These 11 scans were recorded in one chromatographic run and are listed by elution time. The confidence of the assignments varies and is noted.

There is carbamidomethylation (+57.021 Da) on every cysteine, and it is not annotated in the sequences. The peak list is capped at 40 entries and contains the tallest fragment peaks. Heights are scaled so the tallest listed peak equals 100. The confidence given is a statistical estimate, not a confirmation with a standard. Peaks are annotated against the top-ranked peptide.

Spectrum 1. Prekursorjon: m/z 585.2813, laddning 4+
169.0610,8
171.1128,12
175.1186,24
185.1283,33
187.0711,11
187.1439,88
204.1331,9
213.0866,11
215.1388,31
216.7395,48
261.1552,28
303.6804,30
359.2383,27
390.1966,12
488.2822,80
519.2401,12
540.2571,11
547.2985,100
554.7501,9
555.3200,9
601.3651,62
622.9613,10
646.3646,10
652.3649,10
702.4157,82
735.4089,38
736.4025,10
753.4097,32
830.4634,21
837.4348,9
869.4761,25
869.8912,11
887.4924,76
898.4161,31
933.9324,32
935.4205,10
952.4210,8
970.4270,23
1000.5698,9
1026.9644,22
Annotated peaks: 204.1331 y(2); 261.1552 y(3); 390.1966 y(4); 898.4161 y(17)^2; 933.9324 y(18)^2; 622.9613 y(18)^3; 1026.9644 y(20)^2; 185.1283 b(2)
Best match: IATGEAGGITQHIGAYQIEEGGK and a calcium ion in place of two protons (+37.947 Da), position not fixed by the fragments
Estimated confidence: uncertain

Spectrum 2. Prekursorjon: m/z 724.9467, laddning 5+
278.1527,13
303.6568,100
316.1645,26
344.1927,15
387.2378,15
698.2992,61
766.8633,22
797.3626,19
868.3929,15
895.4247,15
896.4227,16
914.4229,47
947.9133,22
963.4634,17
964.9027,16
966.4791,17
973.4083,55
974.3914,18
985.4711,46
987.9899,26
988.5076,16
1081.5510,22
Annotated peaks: 698.2992 y(6); 797.3626 y(7); 896.4227 y(8); 1081.5510 y(10); 766.8633 y(14)^2; 316.1645 b(3); 344.1927 internal-PFV
Best match: APFVGTGMEYQAAHDSGAAIIAQHN[Deamidated]GKVVYSDADK as its M+1 isotope
Estimated confidence: uncertain

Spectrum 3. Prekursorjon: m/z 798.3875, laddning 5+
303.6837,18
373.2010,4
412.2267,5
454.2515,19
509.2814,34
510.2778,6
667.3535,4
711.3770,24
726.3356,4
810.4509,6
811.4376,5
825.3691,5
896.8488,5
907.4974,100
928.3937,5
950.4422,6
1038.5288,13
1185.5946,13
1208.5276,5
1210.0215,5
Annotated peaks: 412.2267 y(3); 509.2814 y(4); 711.3770 y(6); 810.4509 y(7); 907.4974 y(8); 454.2515 y(8)^2; 1038.5288 y(9); 1185.5946 y(10)
Best match: GVVCASAGNHAQGVAYTCNEMKIPATIFMPVTTPHQK as its M+2 isotope
Estimated confidence: outside chance
Next best: GVVCASAGN[Deamidated]HAQGVAYTCNEMKIPATIFMPVTTPHQK as its M+1 isotope (outside chance); GVVCASAGNHAQGVAYTCN[Deamidated]EMKIPATIFMPVTTPHQK as its M+1 isotope (outside chance)
Either deamidation, or the instrument picked a heavier isotope.

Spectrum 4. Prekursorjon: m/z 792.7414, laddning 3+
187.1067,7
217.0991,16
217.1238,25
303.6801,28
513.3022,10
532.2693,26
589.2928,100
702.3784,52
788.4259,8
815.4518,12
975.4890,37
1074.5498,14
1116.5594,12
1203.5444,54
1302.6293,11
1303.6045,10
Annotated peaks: 532.2693 y(6); 589.2928 y(7); 702.3784 y(8); 815.4518 y(9); 975.4890 y(10); 1074.5498 y(11); 513.3022 b(5); 788.4259 b(7); 1203.5444 b(11); 1302.6293 b(12); 187.1067 y(2)-NH3
Best match: KGIDVQFNEGDVVCIIGPSGSGK
Estimated confidence: probable
Modified residues: only the fixed ones; Chemical formula: C102H166N28O35S; Precursor error: +9.8 ppm; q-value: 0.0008; Organism: Streptococcus mutans

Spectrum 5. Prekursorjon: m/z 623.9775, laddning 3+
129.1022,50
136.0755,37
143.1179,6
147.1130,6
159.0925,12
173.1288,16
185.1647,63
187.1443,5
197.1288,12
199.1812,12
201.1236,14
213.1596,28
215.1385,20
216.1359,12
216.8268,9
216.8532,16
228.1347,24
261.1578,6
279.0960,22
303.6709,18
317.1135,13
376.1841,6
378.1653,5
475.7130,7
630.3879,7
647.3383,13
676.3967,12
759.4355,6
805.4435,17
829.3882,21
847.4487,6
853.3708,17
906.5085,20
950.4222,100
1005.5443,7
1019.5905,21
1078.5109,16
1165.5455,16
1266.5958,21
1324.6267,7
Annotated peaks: 853.3708 y(7); 950.4222 y(8); 1078.5109 y(9); 1165.5455 y(10); 1266.5958 y(11); 829.3882 y(14)^2; 213.1596 b(2); 185.1647 a(2); 173.1288 internal-TV-CO; 187.1443 internal-IT-CO; 197.1288 internal-IT-H2O; 201.1236 internal-TV; 215.1385 internal-IT; 216.1359 internal-SK; 279.0960 internal-YD; 378.1653 internal-VYD; 136.0755 imm(Y); 159.0925 imm(W)
Best match: IVYDITSKPPATVEWE + a sodium ion in place of a proton (+21.982 Da) (site open)
Estimated confidence: uncertain

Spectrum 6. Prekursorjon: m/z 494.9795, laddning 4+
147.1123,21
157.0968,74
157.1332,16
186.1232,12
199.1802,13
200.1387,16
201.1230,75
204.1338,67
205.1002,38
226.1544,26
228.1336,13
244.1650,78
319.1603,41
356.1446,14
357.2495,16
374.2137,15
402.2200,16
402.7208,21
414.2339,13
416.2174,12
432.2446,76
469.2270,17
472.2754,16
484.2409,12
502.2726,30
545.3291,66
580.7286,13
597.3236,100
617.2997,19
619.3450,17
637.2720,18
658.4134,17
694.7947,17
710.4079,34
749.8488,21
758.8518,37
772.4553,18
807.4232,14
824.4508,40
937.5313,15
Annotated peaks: 147.1123 y(1); 244.1650 y(2); 357.2495 y(3); 472.2754 y(4); 619.3450 y(5); 758.8518 y(13)^2; 226.1544 y(2)-H2O; 749.8488 y(13)-H2O^2; 205.1002 a(2); 228.1336 internal-IGG
Best match: TMDIGGDKELPYFDLPK with a calcium ion in place of two protons (+37.947 Da) (unlocalised)
Estimated confidence: uncertain

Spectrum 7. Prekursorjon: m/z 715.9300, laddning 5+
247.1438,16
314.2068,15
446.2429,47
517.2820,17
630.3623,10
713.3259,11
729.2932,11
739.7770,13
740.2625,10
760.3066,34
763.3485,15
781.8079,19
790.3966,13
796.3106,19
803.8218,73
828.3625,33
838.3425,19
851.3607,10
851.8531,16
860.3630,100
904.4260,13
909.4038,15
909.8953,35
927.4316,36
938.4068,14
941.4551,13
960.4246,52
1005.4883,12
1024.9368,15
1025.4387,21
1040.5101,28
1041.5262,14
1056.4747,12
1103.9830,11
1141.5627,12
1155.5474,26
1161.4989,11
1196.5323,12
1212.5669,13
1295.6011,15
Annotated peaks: none
Best match: no confident match

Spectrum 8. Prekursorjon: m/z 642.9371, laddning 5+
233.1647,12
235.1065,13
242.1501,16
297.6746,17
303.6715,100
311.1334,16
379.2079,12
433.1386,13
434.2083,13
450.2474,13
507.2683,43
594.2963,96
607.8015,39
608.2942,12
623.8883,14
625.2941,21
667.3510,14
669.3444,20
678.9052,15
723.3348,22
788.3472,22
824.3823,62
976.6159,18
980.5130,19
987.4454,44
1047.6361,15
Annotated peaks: 976.6159 y(8); 434.2083 b(7)^2; 607.8015 b(10)^2; 788.3472 b(13)^2; 678.9052 y(12)-H2O^2; 433.1386 internal-AMDD
Best match: YIHSHQTLYAMDDFLQAQAFLQTIVKK as its M+1 isotope
Estimated confidence: probable
Modified residues: none; Chemical formula: C148H225N37O41S; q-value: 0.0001; Organism: Streptococcus mutans

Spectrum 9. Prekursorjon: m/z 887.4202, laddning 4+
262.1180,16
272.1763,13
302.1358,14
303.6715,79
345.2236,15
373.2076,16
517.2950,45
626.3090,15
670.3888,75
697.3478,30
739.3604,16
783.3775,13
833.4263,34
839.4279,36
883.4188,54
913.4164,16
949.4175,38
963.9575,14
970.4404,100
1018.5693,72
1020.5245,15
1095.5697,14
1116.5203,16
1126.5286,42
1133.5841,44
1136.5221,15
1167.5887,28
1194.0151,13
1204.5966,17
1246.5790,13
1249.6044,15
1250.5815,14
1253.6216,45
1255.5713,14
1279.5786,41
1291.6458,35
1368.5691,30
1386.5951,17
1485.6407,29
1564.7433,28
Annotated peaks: 345.2236 y(3); 670.3888 y(6); 1018.5693 y(9); 1133.5841 y(10); 1291.6458 y(12); 739.3604 y(14)^2; 1564.7433 y(15); 839.4279 y(16)^2; 1249.6044 y(24)^2; 949.4175 b(9); 1126.5286 y(22)-H2O^2
Best match: SEVSDVFNAVIDGTDATM[Oxidation]LSGESAN[Deamidated]GKYPVEAVR as its M+1 isotope
Estimated confidence: favoured

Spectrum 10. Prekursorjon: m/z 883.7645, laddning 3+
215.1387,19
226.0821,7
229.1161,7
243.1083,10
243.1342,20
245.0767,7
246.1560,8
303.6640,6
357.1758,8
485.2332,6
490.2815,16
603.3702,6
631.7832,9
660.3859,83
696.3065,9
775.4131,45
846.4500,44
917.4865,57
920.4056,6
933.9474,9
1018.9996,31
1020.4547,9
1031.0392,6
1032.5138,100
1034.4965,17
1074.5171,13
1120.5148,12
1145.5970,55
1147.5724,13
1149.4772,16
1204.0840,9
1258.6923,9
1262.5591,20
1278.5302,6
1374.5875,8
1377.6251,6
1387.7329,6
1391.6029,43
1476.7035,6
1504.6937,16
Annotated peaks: 246.1560 y(2); 490.2815 y(4); 603.3702 y(5); 660.3859 y(6); 775.4131 y(7); 846.4500 y(8); 917.4865 y(9); 1032.5138 y(10); 1145.5970 y(11); 1258.6923 y(12); 1387.7329 y(13); 933.9474 y(17)^2; 1018.9996 y(19)^2; 1204.0840 y(22)^2; 243.1342 b(2); 357.1758 b(3); 485.2332 b(4); 1262.5591 b(11); 1391.6029 b(12); 1504.6937 b(13); 1074.5171 y(20)-NH3^2; 1374.5875 b(12)-NH3; 215.1387 a(2); 1476.7035 a(13); 229.1161 internal-ID; 243.1083 internal-NQ
Best match: IENQQGIDNIDEIIDAADGIMIAR with a sodium ion in place of a proton (+21.982 Da); the site is not settled
Estimated confidence: probable
Organism: Streptococcus mutans

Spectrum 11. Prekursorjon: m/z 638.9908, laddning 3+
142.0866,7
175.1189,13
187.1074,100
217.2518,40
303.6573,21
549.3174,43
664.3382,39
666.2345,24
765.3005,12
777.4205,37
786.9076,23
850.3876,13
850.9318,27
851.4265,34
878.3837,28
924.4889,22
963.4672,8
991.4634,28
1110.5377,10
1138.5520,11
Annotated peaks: 175.1189 y(1); 549.3174 y(4); 664.3382 y(5); 777.4205 y(6); 924.4889 y(7); 850.9318 y(14)^2; 666.2345 b(6); 765.3005 b(7); 878.3837 b(8); 991.4634 b(9); 1138.5520 b(10); 187.1074 a(2); 850.3876 a(8); 963.4672 a(9); 1110.5377 a(10); 851.4265 y(14)^2+i
Best match: DVEGQDVLLFIDNIFR + a sodium ion in place of a proton (+21.982 Da) (site open)
Estimated confidence: probable
Organism: Streptococcus mutans

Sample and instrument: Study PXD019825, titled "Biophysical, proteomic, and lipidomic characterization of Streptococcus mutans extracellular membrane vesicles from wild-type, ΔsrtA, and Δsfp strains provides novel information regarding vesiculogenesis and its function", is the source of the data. Organism: Streptococcus mutans serotype C. Bligh and Dyer protein extraction, trypsin/Lys-C digestion, nanoLC on C18 with a 260 min gradient, Q Exactive HF Orbitrap, label-free, data-dependent acquisition. The sample: material: cytoplasmic membrane; medium: Terleckyj defined medium; genotype: wild type. Proteins were proteolysed with trypsin. Acquisition was done on Q Exactive HF.